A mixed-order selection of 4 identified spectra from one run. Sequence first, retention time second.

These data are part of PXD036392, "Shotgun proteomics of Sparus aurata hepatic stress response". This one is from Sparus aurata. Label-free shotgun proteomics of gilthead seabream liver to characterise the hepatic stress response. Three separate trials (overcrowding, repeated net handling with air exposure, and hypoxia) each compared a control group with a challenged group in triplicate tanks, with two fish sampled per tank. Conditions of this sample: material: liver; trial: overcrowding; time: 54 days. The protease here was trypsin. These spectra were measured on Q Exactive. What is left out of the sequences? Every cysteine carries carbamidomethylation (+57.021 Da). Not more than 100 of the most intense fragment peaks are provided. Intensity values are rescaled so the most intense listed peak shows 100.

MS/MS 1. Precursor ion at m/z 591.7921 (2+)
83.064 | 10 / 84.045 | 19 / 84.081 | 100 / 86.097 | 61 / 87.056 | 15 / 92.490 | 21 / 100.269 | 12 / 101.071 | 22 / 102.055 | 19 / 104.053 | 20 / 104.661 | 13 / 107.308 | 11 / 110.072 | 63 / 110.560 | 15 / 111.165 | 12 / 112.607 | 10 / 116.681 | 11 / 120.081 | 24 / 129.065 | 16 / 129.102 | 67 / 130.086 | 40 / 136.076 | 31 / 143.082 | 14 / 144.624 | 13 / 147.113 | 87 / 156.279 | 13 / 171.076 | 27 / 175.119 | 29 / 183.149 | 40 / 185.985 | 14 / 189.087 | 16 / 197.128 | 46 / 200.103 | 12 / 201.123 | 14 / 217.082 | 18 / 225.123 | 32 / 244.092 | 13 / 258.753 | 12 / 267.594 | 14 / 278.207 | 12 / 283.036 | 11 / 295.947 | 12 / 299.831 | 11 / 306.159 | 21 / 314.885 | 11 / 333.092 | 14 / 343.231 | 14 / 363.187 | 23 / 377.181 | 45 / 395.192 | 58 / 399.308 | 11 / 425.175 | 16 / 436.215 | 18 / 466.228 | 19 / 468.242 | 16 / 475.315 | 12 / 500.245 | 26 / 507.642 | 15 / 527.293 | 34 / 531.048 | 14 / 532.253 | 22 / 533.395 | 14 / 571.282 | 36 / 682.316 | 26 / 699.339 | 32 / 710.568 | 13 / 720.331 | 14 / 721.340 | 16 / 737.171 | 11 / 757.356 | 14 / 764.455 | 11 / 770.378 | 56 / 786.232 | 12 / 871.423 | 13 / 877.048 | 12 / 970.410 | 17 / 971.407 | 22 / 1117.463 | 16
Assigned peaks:
ion	m/z
y1+ +K	147.113
y3+ +TD	363.187
y4+ +H	500.245
y5+ +A	571.282
y6+ +Q	699.339
y7+ +A	770.378
y8+ +T	871.423
y8++	436.215
b2+ +[Gln->pyro-Glu]-QL	225.123
y1-H2O+	129.102
y1-NH3+	130.086
y6-NH3+	682.316
y7-NH3++	377.181
b4-H2O+	395.192
b5-H2O+	466.228
a1+	84.045
a2+	197.128
int. AHTD	425.175
imm K-NH3	84.081
imm L/I	86.097
imm Q	101.071
imm H	110.072
Interpretation: [Gln->pyro-Glu]-QLSTAQAHTDK
Confidence: 99%
Retention time: 24.0 min

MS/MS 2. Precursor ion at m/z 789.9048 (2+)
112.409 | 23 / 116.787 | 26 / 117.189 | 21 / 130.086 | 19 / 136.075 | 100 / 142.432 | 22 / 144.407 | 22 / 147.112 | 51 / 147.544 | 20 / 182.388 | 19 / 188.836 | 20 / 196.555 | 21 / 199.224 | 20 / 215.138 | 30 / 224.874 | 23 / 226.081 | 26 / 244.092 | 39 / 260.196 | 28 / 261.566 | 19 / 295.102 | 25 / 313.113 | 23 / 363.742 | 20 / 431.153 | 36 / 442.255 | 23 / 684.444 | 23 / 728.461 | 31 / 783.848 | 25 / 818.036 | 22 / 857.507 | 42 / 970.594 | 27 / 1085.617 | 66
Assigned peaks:
ion	m/z
y1+ +K	147.112
y2+ +L	260.196
y7+	728.461
y8+ +E	857.507
y9+ +L	970.594
y10+ +D	1085.617
b2+ +EN	244.092
y1-NH3+	130.086
b2-H2O+	226.081
b3-H2O+	313.113
imm Y	136.075
Interpretation: ENSYDLEANLAVLK
Confidence: 99%
Retention time: 109.3 min

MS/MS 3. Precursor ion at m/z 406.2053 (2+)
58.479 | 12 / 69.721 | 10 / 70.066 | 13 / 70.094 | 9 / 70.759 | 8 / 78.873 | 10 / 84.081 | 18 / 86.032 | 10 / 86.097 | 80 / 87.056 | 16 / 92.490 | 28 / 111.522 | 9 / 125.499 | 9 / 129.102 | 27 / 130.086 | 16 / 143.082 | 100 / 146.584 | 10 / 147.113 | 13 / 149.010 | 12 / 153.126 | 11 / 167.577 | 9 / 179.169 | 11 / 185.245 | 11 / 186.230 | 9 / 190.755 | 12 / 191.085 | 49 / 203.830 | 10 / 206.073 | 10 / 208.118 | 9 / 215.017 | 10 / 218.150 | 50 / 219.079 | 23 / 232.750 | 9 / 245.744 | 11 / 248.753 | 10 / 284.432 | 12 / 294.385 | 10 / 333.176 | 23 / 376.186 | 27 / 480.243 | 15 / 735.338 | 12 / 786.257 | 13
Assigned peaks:
ion	m/z
y1+ +K	147.113
y2+ +A	218.150
y3+ +D	333.176
y4+ +F	480.243
b2+ +SM	219.079
y1-H2O+	129.102
y1-NH3+	130.086
a2+	191.085
int. IFD	376.186
imm K-NH3	84.081
imm L/I	86.097
Interpretation: SMIFDAK
Confidence: 99%
Retention time: 49.5 min

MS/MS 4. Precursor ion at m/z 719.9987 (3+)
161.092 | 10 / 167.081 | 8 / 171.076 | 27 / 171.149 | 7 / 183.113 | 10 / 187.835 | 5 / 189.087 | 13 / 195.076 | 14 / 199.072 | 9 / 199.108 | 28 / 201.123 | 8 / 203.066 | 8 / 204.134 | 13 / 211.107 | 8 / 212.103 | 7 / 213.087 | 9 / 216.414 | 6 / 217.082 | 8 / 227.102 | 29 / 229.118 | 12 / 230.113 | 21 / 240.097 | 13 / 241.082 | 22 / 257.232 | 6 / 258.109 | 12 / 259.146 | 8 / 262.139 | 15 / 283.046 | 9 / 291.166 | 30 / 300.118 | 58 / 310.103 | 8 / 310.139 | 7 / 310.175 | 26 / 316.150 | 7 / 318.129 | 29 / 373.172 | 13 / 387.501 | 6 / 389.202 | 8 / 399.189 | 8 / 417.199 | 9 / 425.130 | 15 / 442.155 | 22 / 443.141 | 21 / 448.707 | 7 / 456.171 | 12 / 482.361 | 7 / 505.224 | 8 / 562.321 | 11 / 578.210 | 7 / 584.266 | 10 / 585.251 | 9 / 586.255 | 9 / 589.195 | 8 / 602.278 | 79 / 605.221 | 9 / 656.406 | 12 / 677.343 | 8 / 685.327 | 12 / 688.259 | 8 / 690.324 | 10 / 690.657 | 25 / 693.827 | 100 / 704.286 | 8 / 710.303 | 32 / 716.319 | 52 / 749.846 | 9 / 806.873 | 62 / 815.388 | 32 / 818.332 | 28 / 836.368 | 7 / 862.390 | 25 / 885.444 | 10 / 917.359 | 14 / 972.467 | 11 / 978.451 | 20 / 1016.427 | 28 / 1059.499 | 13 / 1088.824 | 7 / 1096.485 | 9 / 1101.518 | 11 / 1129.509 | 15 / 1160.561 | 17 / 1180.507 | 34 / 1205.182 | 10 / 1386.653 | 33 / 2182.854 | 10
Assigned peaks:
ion	m/z
y2+ +GK	204.134
y3+ +S	291.166
y6+ +ATV	562.321
y7+ +D	677.343
y9+ +HA	885.444
y10+ +S	972.467
y11+ +S	1059.499
y12+ +T	1160.561
y14+ +PE	1386.653
y14++	693.827
y16++ +PE	806.873
b2+ +TS	189.087
b3+ +E	318.129
b4+ +V	417.199
y14-NH3++	685.327
y15-NH3++	749.846
y17-H2O++	862.390
b2-H2O+	171.076
b3-H2O+	300.118
b4-H2O+	399.189
a2+	161.092
a4+	389.202
int. ADA	258.109
int. SEV	316.150
Interpretation: TSEVEPEPETSSHADATVSGK
Confidence: 99%
Retention time: 25.6 min